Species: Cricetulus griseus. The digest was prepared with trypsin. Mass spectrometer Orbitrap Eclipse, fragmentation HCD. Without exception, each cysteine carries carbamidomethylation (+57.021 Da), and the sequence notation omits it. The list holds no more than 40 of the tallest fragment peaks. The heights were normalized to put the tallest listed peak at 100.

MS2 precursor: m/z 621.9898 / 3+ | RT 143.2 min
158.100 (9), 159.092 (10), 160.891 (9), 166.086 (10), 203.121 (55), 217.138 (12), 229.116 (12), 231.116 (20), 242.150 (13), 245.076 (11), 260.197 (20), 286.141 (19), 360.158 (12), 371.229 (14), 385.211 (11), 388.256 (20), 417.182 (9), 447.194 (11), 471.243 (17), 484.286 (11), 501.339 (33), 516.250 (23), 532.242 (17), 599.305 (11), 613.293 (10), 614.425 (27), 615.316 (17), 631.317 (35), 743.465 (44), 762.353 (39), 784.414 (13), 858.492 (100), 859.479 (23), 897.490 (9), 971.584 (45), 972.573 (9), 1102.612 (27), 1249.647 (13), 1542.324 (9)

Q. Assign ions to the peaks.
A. [(260.197, "y2"), (388.256, "y3"), (501.339, "y4"), (614.425, "y5"), (743.465, "y6"), (858.492, "y7"), (971.584, "y8"), (1102.612, "y9"), (1249.647, "y10"), (231.116, "b2"), (516.250, "b5"), (615.316, "b6"), (762.353, "b7"), (371.229, "y3-NH3"), (203.121, "a2"), (229.116, "internal-LD"), (242.150, "internal-LQ"), (245.076, "internal-DE"), (286.141, "internal-VDA"), (360.158, "internal-MLD"), (385.211, "internal-VVDA"), (471.243, "internal-LDEL")]

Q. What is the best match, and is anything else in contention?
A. MVVDAVM[+15.9949]MLDELLQLK - fairly confident

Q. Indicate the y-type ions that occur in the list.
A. y2, y3, y4, y5, y6, y7, y8, y9 and y10.